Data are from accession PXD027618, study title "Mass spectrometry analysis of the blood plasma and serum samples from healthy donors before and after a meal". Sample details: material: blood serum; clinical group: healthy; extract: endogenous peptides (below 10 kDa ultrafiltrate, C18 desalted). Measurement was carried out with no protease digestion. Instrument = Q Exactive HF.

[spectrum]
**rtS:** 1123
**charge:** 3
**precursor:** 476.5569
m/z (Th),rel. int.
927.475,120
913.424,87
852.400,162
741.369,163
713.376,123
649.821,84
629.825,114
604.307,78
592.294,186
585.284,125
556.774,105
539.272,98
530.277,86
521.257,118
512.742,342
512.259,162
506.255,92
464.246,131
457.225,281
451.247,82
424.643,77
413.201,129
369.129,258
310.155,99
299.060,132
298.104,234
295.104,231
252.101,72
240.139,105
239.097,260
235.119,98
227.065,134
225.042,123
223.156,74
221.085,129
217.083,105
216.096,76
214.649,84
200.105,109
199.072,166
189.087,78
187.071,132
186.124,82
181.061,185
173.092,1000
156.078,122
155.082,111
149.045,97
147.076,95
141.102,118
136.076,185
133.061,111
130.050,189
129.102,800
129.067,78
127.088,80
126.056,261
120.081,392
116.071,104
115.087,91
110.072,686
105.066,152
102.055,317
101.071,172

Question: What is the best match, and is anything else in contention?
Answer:
* EDAAQAEKFQHPG (prob. 99%)

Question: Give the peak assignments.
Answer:
- 173.092: y2+
- 110.072: imm(H)
- 120.081: imm(F)
- 512.742: y9-NH3++
- 102.055: a1+
- 457.225: y8++
- 369.129: b4-H2O+
- 298.104: b3-H2O+
- 592.294: y11++
- 101.071: imm(Q)
- 512.259: y9-H2O++
- 227.065: b2-H2O+
- 187.071: int DA
- 413.201: b8-H2O++
- 585.284: y5+
- 713.376: y6+
- 521.257: y9++
- 155.082: y2-H2O+
- 200.105: int AQ
- 556.774: y10++
- 217.083: a2+
- 310.155: y3+
- 235.119: int HP
- 913.424: y8+
- 649.821: y12++

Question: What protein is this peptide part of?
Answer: Caveolae-associated protein 2 (CAVIN2, O95810), residues 3 to 15.

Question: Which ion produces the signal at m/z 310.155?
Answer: The peak at m/z 310.155 is assigned to y3+, which represents the last 3 residues (HPG), charge 1+.

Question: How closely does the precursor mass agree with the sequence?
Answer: The computed m/z is 476.5565; the error is therefore +0.8 ppm.

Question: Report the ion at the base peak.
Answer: The signal at m/z 173.092 corresponds to y2+, namely the last 2 residues (PG), charge 1+.